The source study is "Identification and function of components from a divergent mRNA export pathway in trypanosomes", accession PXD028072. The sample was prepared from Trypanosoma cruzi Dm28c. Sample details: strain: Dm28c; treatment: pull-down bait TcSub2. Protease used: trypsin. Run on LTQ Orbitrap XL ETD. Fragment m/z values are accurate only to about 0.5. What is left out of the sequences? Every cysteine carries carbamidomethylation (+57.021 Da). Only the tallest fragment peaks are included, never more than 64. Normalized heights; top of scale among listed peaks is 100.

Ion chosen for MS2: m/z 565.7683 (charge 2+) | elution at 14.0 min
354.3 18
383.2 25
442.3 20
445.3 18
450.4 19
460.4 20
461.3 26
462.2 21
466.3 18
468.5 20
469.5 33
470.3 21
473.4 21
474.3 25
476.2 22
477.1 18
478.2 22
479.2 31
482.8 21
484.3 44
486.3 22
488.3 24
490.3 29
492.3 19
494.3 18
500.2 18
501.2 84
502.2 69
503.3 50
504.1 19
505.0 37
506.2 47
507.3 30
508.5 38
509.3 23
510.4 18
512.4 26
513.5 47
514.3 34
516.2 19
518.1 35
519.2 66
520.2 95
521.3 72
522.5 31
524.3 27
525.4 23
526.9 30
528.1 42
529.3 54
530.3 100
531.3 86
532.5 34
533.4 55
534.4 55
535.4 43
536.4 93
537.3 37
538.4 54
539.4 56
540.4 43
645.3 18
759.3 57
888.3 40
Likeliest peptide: NKENNGGGQGR
Match probability: 99%
Other contenders: -
Mods: none | Calculated mass: 1129.5224 Da | Mass error: -0.4 ppm | Share of listed intensity explained: 8% | Cleavages seen: 4 of 10 | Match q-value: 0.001 | Protein: Uncharacterized protein (TCDM_04906, V5BF96) | Location: 452-462 | Taxon: Trypanosoma cruzi | Neutral mass: 1129.522 Da
Marked peaks: 759.3 -> y8 | 888.3 -> y9 | 474.3 -> y5 | 486.3 -> b4 | 354.3 -> b3-H2O | 645.3 -> y7